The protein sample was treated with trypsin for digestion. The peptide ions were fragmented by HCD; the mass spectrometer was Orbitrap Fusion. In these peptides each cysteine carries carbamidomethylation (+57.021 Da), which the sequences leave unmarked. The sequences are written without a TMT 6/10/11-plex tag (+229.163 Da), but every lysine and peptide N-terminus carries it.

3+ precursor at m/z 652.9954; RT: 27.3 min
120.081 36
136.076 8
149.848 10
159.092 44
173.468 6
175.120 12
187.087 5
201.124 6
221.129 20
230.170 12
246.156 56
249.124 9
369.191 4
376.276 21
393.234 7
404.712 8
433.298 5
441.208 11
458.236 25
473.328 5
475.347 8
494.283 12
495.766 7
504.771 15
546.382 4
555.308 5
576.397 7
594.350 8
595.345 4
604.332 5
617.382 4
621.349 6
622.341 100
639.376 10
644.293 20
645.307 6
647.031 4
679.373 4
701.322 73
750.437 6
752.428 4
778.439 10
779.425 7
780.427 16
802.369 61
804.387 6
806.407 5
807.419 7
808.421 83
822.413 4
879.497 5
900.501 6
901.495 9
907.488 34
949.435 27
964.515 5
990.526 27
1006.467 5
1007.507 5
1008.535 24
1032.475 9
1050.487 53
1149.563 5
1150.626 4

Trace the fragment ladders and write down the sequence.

Given a precursor m/z of 652.9954 and a charge of 3+, the neutral mass equals 1955.964 Da.

y ions: C-terminus first, starting mass water plus a proton (19.018):
y1 175.120: +156.102 = R
y2 246.156: +71.036 = A
y4 458.236: +212.080 = a gap, perhaps D + P
y(n) 701.322: +243.086 = a gap, perhaps D + Q, or E + N, or G + W
y(n) 802.369: +101.047 = T
y(n) 949.435: +147.066 = F
y(n) 1050.487: +101.052 = T
y(n) 1149.563: +99.076 = V
Delta mass, final y ion to intact peptide (MH+): 807.41 = a gap of unknown composition

b series read N-terminus first; origin at a proton (1.007):
b1 393.234: +392.227 = Y with the terminal +229.16
b2 494.283: +101.049 = T
b3 622.341: +128.058 = Q
b4 808.421: +186.080 = W
b5 907.488: +99.067 = V
b6 1008.535: +101.047 = T

Partial sequence: YTQWVTFT<gap 243.086><gap 212.080>AR.

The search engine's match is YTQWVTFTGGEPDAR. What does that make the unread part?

The gap of 243.086 is GGE, calculated 243.086.
The gap of 212.080 is PD, calculated 212.080.
The peptide's calculated mass is 1955.958 Da.

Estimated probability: 0.99
Labelled peaks: 120.08 = Imm-F; 136.08 = Imm-Y; 159.09 = Imm-W; 175.12 = y1; 201.12 = int(VT); 221.13 = int(TF-CO); 230.17 = intact tag; 246.16 = y2; 249.12 = int(TF); 393.23 = b1; 441.21 = y4-NH3; 458.24 = y4; 494.28 = b2; 594.35 = a3; 604.33 = b3-H2O; 622.34 = b3; 701.32 = y7; 780.43 = a4; 802.37 = y8; 808.42 = b4; 879.50 = a5; 907.49 = b5; 949.44 = y9; 990.53 = b6-H2O; 1008.54 = b6; 1032.48 = y10-H2O; 1050.49 = y10; 1149.56 = y11